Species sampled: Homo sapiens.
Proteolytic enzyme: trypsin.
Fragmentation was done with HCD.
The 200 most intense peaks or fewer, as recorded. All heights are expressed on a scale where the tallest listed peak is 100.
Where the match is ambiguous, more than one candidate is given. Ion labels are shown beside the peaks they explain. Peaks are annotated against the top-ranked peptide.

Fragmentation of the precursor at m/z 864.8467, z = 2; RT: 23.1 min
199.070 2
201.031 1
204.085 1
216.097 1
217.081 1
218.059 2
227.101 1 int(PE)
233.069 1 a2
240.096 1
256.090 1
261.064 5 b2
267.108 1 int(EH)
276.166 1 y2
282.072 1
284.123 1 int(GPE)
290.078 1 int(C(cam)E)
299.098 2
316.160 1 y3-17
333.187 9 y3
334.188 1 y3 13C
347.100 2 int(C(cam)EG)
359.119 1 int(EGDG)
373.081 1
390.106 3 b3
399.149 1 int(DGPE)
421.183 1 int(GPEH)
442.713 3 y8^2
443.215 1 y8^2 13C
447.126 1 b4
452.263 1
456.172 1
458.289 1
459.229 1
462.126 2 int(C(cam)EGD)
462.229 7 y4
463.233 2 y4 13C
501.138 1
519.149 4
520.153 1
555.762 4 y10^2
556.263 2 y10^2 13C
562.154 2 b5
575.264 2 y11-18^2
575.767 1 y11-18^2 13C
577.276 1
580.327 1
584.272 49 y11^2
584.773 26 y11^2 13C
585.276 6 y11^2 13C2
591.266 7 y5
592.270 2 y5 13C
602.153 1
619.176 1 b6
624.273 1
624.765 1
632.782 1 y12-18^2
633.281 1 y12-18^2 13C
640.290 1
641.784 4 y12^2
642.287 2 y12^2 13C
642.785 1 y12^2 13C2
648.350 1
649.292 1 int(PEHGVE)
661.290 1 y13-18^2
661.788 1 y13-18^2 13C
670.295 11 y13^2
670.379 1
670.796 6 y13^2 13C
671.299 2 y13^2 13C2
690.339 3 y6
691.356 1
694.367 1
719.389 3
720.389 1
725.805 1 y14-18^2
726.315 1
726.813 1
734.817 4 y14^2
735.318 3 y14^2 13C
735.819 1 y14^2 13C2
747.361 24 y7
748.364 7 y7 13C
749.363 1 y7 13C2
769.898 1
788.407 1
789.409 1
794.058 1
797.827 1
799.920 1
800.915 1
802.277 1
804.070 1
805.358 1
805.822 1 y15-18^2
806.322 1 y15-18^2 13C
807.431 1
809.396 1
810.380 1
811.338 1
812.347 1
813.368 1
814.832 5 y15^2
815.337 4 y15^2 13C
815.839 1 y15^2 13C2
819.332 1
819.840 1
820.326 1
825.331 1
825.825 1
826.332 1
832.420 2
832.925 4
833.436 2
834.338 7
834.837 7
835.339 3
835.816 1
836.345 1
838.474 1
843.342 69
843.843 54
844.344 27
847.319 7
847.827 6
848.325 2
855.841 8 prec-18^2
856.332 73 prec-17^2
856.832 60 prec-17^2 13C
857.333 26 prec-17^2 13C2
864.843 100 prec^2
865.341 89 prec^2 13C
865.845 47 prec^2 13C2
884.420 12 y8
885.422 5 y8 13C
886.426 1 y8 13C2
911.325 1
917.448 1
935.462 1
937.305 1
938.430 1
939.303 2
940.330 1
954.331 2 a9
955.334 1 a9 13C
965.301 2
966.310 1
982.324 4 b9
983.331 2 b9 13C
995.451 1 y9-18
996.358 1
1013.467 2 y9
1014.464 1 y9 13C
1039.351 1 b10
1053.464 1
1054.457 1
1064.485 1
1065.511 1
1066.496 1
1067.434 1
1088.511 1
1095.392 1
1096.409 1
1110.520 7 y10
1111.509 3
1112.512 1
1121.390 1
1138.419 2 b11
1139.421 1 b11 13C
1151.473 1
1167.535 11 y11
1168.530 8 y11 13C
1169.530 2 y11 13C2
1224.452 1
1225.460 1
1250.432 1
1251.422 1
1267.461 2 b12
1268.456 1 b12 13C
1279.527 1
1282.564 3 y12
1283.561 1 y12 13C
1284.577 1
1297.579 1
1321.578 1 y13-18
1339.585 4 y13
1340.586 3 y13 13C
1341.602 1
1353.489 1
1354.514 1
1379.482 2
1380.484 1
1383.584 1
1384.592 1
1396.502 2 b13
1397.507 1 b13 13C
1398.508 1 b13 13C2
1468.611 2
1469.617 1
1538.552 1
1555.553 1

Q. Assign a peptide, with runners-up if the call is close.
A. (carb)-GC(cam)EGDGPEHGVEEGTR (0.99)